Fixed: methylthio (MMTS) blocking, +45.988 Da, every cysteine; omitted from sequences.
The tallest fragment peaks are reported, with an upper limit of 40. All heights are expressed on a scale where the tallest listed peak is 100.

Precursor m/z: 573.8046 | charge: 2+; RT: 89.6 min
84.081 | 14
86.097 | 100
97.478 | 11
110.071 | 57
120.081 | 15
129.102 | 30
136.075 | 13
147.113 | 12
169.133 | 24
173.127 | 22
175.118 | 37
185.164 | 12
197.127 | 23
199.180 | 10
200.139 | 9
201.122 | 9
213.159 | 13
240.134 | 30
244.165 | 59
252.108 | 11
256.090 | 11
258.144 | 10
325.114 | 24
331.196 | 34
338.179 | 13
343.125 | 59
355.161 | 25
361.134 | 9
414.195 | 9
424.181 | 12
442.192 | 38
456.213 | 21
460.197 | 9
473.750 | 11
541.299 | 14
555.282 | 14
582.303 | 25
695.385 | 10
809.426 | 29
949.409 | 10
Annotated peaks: imm. L/I = 86.097, imm. H = 110.071, y1 = 175.118, y6 = 809.426, y4 = 582.303, a2 = 173.127, imm. F = 120.081, imm. Y = 136.075, b3 = 338.179, y7(2+) = 473.750, y5 = 695.385, b2 = 201.122
Peptide: SIHNLPYFR
Conf.: 98%
Next best: none in contention
Mods: none | Formula: C54H79N15O13 | Calculated monoisotopic mass: 1145.5982 Da | Precursor mass error: -3.1 ppm | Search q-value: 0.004 | Neutral mass: 1145.595 Da | Residues the ladder does not order: S1-I2, P6-F8

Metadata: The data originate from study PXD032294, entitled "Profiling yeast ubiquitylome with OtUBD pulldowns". The sample analysed here came from Saccharomyces cerevisiae. Peptides were generated by digestion with trypsin. Instrument: Q Exactive.